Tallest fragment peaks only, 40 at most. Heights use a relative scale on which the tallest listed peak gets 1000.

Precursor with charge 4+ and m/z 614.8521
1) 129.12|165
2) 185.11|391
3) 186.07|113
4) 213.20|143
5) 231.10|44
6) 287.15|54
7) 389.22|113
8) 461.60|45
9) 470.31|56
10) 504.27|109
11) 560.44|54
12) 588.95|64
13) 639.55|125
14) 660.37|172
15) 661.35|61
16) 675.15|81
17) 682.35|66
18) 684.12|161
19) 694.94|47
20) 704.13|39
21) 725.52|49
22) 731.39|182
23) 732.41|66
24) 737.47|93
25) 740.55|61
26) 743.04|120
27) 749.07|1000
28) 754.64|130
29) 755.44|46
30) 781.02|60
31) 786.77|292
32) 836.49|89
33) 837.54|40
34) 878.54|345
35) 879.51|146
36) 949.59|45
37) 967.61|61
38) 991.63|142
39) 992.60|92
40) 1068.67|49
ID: VLAERLPGITETGKIFAGVDLTR
Probability: 0.99
Mods: none
Precursor mass error: -0.2 ppm
Matched intensity: 78%
Bond coverage: 15 of 22
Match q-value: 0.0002
Neutral mass: 2455.379 Da
Order not shown by the fragments: A3-L6, P7-G8, G18-V19, L21-R23
Peak annotations: 389.22 y3 +LTR, 504.27 y4 +D, 660.37 y6 +GV, 731.39 y7 +A, 878.54 y8 +F, 991.63 y9 +I, 560.44 y10^2 +K, 588.95 y11^2 +G, 639.55 y12^2 +T, 704.13 y13^2 +E, 754.64 y14^2 +T, 749.07 y21^3, 786.77 y22^3 +L, 213.20 b2 +VL, 682.35 b6, 836.49 b8 +PG, 949.59 b9 +I, 694.94 y13-H2O^2, 185.11 a2, 743.04 y21-H2O^3 or y21-NH3^3, 661.35 y6 M+1, 732.41 y7 M+1, 837.54 b8 M+1, 879.51 y8 M+1, 992.60 y9 M+1

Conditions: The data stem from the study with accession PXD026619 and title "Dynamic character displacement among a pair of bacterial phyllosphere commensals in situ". Species listed for the study: Rhizobium sp. Leaf68 and Sphingomonas sp. Leaf257. Cell pellets lysed in urea with sonication, reduced, alkylated, trypsin digested, C18 desalted; analysed by nanoUPLC on Orbitrap Fusion Tribrid, 3% ACN/0.1% FA resolubilization. Enzyme used for proteolysis: trypsin. Precursors were fragmented using HCD; instrument: Orbitrap Fusion. Fragment m/z values are accurate only to about 0.5.